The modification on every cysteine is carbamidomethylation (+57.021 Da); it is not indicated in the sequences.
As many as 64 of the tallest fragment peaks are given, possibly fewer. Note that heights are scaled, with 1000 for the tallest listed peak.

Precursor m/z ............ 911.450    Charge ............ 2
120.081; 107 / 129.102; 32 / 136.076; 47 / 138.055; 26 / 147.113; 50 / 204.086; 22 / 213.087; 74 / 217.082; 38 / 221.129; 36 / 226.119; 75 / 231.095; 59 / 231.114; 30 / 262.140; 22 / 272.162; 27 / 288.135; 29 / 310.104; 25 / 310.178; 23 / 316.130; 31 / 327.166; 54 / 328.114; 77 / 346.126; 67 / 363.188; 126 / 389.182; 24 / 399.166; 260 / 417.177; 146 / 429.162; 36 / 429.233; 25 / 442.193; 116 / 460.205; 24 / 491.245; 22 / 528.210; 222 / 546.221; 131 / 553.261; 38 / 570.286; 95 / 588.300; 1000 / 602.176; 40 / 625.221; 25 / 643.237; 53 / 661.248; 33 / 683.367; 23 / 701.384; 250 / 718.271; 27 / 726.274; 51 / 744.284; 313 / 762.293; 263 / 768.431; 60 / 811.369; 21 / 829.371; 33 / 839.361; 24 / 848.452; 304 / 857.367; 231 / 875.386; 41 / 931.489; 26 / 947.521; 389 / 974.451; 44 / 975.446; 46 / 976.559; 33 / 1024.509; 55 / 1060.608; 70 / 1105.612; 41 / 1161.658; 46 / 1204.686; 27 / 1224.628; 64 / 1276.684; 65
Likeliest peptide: [-17.0265]-QGFTEDTIVFLPQTDK
Confidence in the match: confident
PTMs: cyclisation to pyroglutamate on the N-terminus; Molecular formula: C83H124N18O28; Calculated monoisotopic mass: 1820.8832 Da; Matched intensity: 82%; Cleavages seen: 13 of 15; Protein: Prostaglandin-H2 D-isomerase (PTGDS, P41222); Precursor neutral mass: 1820.885 Da; Order taken from the database: Q1-F3
Marked peaks: 120.081 (F immonium), 129.102 (y1-H2O), 147.113 (y1), 217.082 (internal DT), 226.119 (internal PQ), 262.140 (y2), 288.135 (a3), 316.130 (b3), 327.166 (internal PQT), 328.114 (internal TED-H2O), 346.126 (internal TED), 363.188 (y3), 389.182 (a4), 399.166 (b4-H2O), 417.177 (b4), 429.233 (internal DTIV), 442.193 (internal PQTD), 491.245 (y4), 528.210 (b5-H2O), 546.221 (b5), 570.286 (y5-H2O), 588.300 (y5), 643.237 (b6-H2O), 661.248 (b6), 683.367 (y6-H2O), 701.384 (y6), 744.284 (b7-H2O), 762.293 (b7), 848.452 (y7), 857.367 (b8-H2O), 875.386 (b8), 947.521 (y8), 974.451 (b9), 1060.608 (y9), 1161.658 (y10), 1276.684 (y11)

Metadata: The material is from Homo sapiens. Note that fragmentation was by HCD.